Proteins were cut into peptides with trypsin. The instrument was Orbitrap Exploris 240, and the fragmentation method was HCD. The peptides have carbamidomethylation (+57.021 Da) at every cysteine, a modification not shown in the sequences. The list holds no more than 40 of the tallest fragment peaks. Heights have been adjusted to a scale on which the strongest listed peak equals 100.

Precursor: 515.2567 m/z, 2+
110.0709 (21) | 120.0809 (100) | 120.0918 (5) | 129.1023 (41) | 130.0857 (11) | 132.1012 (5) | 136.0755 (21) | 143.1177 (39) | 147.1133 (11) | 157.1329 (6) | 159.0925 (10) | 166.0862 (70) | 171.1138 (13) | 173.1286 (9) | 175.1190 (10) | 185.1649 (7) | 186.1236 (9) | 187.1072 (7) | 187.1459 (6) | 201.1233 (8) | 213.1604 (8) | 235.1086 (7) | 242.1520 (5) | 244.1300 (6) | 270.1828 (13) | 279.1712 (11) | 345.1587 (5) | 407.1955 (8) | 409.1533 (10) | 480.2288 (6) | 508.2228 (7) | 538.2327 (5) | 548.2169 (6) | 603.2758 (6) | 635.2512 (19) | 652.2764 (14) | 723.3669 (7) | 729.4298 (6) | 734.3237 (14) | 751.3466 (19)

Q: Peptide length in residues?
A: It contains 8 residues.

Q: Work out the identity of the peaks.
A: y1 (166.09); y2 (279.17); b2 (244.13); b3 (407.20); b4 (538.23); b5 (652.28); b6 (751.35); b5-NH3 (635.25); b6-NH3 (734.32); internal VL-CO (185.16); internal VL (213.16); internal MNV (345.16); internal YMN (409.15); internal YMNV (508.22); immonium F (120.08); immonium Y (136.08)

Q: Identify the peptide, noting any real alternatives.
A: DKYMNVLF
Match confidence: confident
Runners-up: none

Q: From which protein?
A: Unconventional myosin-Id (MYO1D, O94832), residues 852 to 859.

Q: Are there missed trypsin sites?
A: The sequence shows 1: after K2.

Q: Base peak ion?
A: Peak m/z 120.0809 -> immonium F: the immonium ion of phenylalanine.